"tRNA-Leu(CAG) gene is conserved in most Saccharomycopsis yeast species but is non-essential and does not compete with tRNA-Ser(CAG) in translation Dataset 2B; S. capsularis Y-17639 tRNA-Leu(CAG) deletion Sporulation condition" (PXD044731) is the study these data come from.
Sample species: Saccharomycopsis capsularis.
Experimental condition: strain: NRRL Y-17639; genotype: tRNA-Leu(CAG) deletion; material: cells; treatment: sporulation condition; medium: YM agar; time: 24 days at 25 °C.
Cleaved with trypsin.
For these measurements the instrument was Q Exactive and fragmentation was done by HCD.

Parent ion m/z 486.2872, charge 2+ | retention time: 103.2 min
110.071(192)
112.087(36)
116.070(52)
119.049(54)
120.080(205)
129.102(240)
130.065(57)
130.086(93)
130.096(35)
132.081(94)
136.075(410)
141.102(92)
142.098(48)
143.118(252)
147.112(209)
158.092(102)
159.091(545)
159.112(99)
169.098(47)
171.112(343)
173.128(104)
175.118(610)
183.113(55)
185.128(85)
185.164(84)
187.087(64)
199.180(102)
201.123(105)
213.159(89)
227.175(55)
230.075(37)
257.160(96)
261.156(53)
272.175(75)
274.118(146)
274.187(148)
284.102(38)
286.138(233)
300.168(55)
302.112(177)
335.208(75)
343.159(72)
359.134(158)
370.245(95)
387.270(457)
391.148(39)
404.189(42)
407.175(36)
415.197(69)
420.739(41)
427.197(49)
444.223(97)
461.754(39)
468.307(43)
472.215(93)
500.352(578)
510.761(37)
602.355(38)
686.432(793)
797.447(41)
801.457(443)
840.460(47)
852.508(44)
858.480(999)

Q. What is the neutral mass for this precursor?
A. Neutral mass: 970.560 Da; formula: (m/z − 1.00728) × 2.

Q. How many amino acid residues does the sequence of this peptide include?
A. 8 residues long.

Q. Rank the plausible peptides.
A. IGDWILVR (prob. 99%)

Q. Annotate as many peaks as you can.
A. {"y7": 858.480, "y5": 686.432, "y1": 175.118, "y4": 500.352, "imm(W)": 159.091, "y3": 387.270, "y6": 801.457, "b2": 171.112, "a2": 143.118, "b3": 286.138, "internal DW": 302.112, "internal GDW": 359.134, "y2": 274.187, "internal DW-CO": 274.118, "y1-NH3": 158.092, "internal IL-CO": 199.180, "a4": 444.223, "y2-NH3": 257.160, "y3-NH3": 370.245, "b4": 472.215, "internal LV": 213.159, "internal LV-CO": 185.164, "internal WI-CO": 272.175, "y5-NH3++": 335.208, "internal DWI": 415.197, "internal IL": 227.175, "internal WI": 300.168, "y7-H2O": 840.460, "y7-H2O++": 420.739, "b7": 797.447, "imm(R-NH3)": 112.087}